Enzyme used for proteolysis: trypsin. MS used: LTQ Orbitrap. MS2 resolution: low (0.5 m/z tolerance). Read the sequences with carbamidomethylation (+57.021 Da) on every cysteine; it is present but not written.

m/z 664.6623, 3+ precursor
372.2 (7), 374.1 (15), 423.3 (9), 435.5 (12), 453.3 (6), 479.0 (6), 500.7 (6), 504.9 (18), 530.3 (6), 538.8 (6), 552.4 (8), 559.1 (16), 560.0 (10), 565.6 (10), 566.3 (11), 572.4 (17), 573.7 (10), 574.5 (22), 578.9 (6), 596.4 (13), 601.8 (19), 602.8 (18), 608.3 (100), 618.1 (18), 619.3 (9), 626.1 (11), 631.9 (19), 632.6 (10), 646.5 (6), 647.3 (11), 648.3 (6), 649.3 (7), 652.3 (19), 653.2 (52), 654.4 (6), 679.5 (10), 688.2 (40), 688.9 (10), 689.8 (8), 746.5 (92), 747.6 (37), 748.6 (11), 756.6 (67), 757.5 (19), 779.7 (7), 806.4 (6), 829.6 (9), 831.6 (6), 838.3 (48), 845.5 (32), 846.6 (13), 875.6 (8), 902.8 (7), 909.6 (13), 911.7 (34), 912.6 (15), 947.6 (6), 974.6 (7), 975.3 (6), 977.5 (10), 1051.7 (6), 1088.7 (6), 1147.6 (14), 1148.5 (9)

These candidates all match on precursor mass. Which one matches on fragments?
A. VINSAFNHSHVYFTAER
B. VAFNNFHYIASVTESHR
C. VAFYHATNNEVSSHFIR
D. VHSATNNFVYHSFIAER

Option: C; peptide: VAFYHATNNEVSSHFIR.

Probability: 0.99
Marked peaks:
572.4,y4
746.5,y6
845.5,y7
423.3,y7++
974.6,y8
1088.7,y9
601.8,y10++
652.3,y11++
688.2,y12++
756.6,y13++
504.9,y13+++
838.3,y14++
559.1,y14+++
911.7,y15++
608.3,y15+++
631.9,y16+++
1147.6,b10
574.5,b10++
909.6,b16++
479.0,y8-H2O++
435.5,y11+++ or y3
747.6,y6 iso1
846.6,y7 iso1
1148.5,b10 iso1